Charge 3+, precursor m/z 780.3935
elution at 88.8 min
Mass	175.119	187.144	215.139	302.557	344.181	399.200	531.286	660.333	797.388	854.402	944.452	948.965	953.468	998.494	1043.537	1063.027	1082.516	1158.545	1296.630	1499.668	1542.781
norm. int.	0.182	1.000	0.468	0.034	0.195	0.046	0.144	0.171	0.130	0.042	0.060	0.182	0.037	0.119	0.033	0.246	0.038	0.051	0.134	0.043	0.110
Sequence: TLEVGALRPEDDVFHELQDR
Confidence: 99%
PTMs: none
Formula: C101H159N29O35
Mass error: +1.4 ppm
Protein: DNA-directed RNA polymerase subunit beta' (rpoC, A0AAJ5VCT3)
Measured neutral mass: 2338.159 Da
Stretches of unproven order: T1-L2, G5-R8, P9-D11, L17-D19
What each peak is:
  187.144 a2
  215.139 b2
  1063.027 y18++
  344.181 b3
  175.119 y1
  948.965 y16++
  660.333 y5
  531.286 y4
  1296.630 b12
  797.388 y6
  998.494 y17++
  1542.781 b14
  944.452 y7
  1158.545 y9
  399.200 y6++
  1499.668 y12
  1043.537 y8

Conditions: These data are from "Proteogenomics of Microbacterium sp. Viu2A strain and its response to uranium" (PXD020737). The sample was prepared from Microbacterium sp. The sample: strain: Viu2A. Peptides were generated by digestion with trypsin. Spectra were acquired on Q Exactive HF.